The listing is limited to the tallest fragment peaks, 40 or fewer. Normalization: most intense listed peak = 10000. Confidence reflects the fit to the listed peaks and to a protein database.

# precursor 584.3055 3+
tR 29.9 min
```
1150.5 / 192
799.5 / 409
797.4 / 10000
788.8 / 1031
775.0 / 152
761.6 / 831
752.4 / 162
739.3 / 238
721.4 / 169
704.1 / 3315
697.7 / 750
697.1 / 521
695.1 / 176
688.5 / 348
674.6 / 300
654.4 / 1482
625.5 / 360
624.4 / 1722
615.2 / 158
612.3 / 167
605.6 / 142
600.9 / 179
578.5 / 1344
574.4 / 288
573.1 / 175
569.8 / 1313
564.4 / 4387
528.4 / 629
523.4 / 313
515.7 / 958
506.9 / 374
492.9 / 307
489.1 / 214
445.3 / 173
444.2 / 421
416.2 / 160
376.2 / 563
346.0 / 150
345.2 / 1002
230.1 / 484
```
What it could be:
1. (+229.16)-DVPAYSQDTFK(+229.16) with a sodium ion in place of a proton (+21.982 Da); the site is not settled 90%
Source protein: Dolichyl-diphosphooligosaccharide--protein glycosyltransferase subunit 1 (RPN1, P04843)
Position in protein: 205-215
Labelled peaks: y1 +K(+229.16) 376.2; y3 +TF 624.4; y4 +D(+21.98) 761.6; y6 2+ +SQ 489.1; y9 2+ +PAY 654.4; y10 2+ +V 704.1; b1 +(+229.16)-D 345.2; b2 +V 444.2; b4 +PA 612.3; b8 2+ 564.4; b10 2+ +TF 688.5; parent-H2O 3+ 578.5; b2 isotope 445.3; y3 isotope 625.5

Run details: Organism of origin: Homo sapiens. The study introduces iDAPT, a combined transposase/peroxidase method that tags DNA and proteins at accessible chromatin, and uses iDAPT-MS to identify proteins bound to open chromatin. It was applied to human leukemia cell lines, including granulocytic differentiation of acute promyelocytic leukemia cells. Conditions are multiplexed by TMT labelling within each run. The digesting enzyme was trypsin. Measured on LTQ Orbitrap (CID). The fragment scans are low resolution (about ±0.5 m/z).